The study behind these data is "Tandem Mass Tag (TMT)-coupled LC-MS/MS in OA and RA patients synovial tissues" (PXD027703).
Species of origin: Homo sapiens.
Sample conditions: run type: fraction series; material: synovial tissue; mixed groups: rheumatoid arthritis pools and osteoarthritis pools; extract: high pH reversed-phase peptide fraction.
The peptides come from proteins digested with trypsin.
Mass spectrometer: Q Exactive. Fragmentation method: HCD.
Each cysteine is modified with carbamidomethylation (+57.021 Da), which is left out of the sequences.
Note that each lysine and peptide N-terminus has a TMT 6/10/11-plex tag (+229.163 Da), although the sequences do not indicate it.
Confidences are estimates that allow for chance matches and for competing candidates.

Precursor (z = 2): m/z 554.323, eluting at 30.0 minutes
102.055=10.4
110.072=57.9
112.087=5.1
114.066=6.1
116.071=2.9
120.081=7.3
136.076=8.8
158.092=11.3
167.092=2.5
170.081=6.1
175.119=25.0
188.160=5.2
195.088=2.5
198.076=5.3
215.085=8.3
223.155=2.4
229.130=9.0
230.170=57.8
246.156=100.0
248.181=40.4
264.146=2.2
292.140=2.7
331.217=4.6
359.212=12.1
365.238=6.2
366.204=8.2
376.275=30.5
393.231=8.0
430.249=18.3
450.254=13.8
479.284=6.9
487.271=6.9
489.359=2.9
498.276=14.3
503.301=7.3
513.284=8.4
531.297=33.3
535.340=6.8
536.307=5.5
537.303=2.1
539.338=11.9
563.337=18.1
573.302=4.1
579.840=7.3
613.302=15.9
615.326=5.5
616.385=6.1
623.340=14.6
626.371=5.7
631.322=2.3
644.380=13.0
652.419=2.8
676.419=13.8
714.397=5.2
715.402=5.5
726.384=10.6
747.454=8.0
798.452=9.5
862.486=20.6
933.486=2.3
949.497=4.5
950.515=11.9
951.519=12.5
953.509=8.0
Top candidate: YGILADAR
Confidence: high
Also possible: none found
Mods: only the fixed ones | Bond coverage: 7 of 7 | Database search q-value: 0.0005 | Protein's organism: Homo sapiens | Measured neutral mass: 1106.631 Da
Peak annotations:
102.055=10.4 = none
110.072=57.9 = none
112.087=5.1 = R-NH3 immonium
114.066=6.1 = none
116.071=2.9 = none
120.081=7.3 = none
136.076=8.8 = Y immonium
158.092=11.3 = y1-NH3
167.092=2.5 = none
170.081=6.1 = none
175.119=25.0 = y1
188.160=5.2 = none
195.088=2.5 = none
198.076=5.3 = none
215.085=8.3 = none
223.155=2.4 = none
229.130=9.0 = y2-NH3
230.170=57.8 = cleaved tag
246.156=100.0 = y2
248.181=40.4 = none
264.146=2.2 = y5-H2O++
292.140=2.7 = none
331.217=4.6 = none
359.212=12.1 = none
365.238=6.2 = a1
366.204=8.2 = none
376.275=30.5 = none
393.231=8.0 = b1
430.249=18.3 = none
450.254=13.8 = b2
479.284=6.9 = none
487.271=6.9 = none
489.359=2.9 = none
498.276=14.3 = none
503.301=7.3 = none
513.284=8.4 = none
531.297=33.3 = none
535.340=6.8 = a3
536.307=5.5 = none
537.303=2.1 = none
539.338=11.9 = none
563.337=18.1 = b3
573.302=4.1 = none
579.840=7.3 = none
613.302=15.9 = none
615.326=5.5 = none
616.385=6.1 = none
623.340=14.6 = none
626.371=5.7 = none
631.322=2.3 = none
644.380=13.0 = none
652.419=2.8 = none
676.419=13.8 = b4
714.397=5.2 = none
715.402=5.5 = y7
726.384=10.6 = none
747.454=8.0 = b5
798.452=9.5 = none
862.486=20.6 = b6
933.486=2.3 = none
949.497=4.5 = none
950.515=11.9 = none
951.519=12.5 = none
953.509=8.0 = none